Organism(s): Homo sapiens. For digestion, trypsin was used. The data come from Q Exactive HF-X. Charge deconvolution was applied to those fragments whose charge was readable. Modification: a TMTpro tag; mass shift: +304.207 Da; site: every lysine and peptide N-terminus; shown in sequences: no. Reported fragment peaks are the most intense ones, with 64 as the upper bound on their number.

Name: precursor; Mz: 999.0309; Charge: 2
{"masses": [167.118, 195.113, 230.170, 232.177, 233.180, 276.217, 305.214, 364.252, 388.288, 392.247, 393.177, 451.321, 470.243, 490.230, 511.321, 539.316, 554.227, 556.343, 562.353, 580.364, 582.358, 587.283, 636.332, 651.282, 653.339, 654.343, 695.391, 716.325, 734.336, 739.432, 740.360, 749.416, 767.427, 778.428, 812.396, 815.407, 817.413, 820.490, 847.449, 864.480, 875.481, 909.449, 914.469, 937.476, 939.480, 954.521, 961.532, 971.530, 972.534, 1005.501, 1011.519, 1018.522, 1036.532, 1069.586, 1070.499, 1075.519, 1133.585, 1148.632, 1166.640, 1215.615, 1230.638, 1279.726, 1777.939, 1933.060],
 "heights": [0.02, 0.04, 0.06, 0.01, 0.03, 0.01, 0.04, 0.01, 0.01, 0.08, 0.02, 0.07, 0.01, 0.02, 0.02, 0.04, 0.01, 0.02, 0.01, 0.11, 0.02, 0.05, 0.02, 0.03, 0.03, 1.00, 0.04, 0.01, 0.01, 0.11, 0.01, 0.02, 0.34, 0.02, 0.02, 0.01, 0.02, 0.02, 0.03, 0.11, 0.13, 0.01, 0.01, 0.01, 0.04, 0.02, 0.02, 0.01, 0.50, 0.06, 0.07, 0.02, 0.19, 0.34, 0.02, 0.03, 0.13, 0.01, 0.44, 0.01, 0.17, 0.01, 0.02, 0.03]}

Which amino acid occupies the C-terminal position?
Residue: lysine (K).

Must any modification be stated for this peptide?
Yes, the peptide bears oxidation on M9.

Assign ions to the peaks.
int(PP-28) = 167.12; int(PP) = 195.11; intact tag = 305.21; a1 = 364.25; b1 = 392.25; y1 = 451.32; a2 = 511.32; b2 = 539.32; int(PPPM[+15.9949]D) = 554.23; y2-18 = 562.35; y2 = 580.36; b3-18 = 636.33; int(PPPPM[+15.9949]D) = 651.28; b3 = 654.34; y3 = 695.39; a4 = 739.43; b4-18 = 749.42; b4 = 767.43; y4-64 = 778.43; b5 = 864.48; y5-64 = 875.48; y5 = 939.48; b6 = 961.53; y6-64 = 972.53; y6-18 = 1018.52; y6 = 1036.53; y7-64 = 1069.59; y7 = 1133.59; y8-64 = 1166.64; y8 = 1230.64; y9-64 = 1279.73

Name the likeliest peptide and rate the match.
SFDIPPPPM[+15.9949]DEK (confidence 99%)

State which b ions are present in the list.
b1, b2, b3, b4, b5 and b6.